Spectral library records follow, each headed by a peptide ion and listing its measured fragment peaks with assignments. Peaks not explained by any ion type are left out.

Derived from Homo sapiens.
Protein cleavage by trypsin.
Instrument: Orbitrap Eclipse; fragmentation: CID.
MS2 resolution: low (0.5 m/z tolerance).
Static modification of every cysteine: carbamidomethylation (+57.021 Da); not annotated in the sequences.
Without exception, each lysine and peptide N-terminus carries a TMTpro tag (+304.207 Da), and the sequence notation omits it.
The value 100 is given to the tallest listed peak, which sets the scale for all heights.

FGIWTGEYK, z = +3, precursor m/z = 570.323
307.76	5	y2 2+
400.79	6	y4 2+
404.91	7	b4 2+
442.25	6	y5-H2O 2+
451.38	100	y1
455.36	25	b5 2+
474.76	32	b6-H2O 2+
483.88	9	b6 2+
539.42	17	b7-H2O 2+
544.31	8	y6 2+
548.29	38	b7 2+
604.42	4	b3-H2O
614.46	52	y2
615.57	5	y2 isotope
622.41	16	b3
743.47	7	y3
800.46	9	y4
808.48	23	b4
809.47	9	b4 isotope
909.60	11	b5
1095.64	14	b7
Confidence: 99%

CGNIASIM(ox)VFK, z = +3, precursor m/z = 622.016
410.67	21	b5 2+
422.87	20	y4 2+
445.35	18	b6-H2O 2+
451.36	70	y1
479.28	10	y5 2+
501.79	58	b7-H2O 2+
510.85	19	b7 2+
522.88	16	y6 2+
558.56	8	y7 2+
575.48	26	b8-H2O 2+
584.41	83	b8 2+
598.44	100	y2
599.32	15	y2 isotope
633.95	27	b9 2+
636.35	6	b3
697.50	33	y3
698.56	9	y3 isotope
707.33	30	b10 2+
749.49	16	b4
820.44	38	b5
844.54	22	y4
889.44	13	b6-H2O
907.53	10	b6
1020.60	19	b7
Confidence: 99%

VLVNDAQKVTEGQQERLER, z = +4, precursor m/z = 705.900
404.25	8	b1
508.27	9	y8 2+
517.35	9	b2
616.41	7	b3
659.57	37	y14 3+
673.11	3	y11 2+
739.21	9	b8 2+
806.69	10	y18 3+
845.57	21	b5
846.47	10	b5 isotope
882.77	24	b18 3+
889.31	100	y12 2+
898.59	10	b6-H2O
988.95	13	y14 2+
1209.44	5	y18 2+
Confidence: 99%

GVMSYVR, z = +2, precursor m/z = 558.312
175.12	18	y1
257.11	9	y2-NH3
362.28	10	b1
461.27	17	b2
549.37	74	precursor-H2O 2+
592.38	26	b3
655.44	19	y5
661.43	30	b4-H2O
679.43	37	b4
754.52	11	y6
824.47	21	b5-H2O
842.46	81	b5
941.54	100	b6
942.42	11	b6 isotope
Confidence: 99%